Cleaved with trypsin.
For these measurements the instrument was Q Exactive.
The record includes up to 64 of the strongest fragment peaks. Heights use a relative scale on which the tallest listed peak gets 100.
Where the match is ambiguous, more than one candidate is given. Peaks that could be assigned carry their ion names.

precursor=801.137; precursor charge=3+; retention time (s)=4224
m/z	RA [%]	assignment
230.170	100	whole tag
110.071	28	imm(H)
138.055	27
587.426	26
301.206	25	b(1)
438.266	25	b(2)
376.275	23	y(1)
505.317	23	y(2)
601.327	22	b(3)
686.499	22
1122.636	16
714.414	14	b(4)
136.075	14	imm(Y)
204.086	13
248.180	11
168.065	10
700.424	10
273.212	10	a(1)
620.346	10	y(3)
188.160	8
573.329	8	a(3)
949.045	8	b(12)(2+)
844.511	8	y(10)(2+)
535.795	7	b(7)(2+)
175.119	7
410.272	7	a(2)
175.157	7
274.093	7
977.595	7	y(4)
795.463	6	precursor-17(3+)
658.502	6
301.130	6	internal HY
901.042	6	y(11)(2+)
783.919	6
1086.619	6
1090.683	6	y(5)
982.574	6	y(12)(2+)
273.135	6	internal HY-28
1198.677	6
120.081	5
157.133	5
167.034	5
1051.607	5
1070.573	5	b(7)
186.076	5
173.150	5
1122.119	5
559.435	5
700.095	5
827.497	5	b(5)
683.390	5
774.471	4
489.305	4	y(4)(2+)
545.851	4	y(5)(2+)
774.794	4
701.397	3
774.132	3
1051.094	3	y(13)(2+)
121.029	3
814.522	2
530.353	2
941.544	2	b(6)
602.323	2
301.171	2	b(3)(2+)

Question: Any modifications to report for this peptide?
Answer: Yes. Mods: a TMT 6/10/11-plex tag on the N-terminus, a TMT 6/10/11-plex tag on K11 and a TMT 6/10/11-plex tag on K14.

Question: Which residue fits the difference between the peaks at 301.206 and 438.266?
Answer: Between the peaks lies a gap of 137.060, matching histidine (H), for which the residue mass is 137.059.

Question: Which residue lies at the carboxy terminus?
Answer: Lysine (K).

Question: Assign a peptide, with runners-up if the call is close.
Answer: [TMT6plex]-AHYILNEQILK[TMT6plex]DEK[TMT6plex]
Certainty: near certain
Also possible: none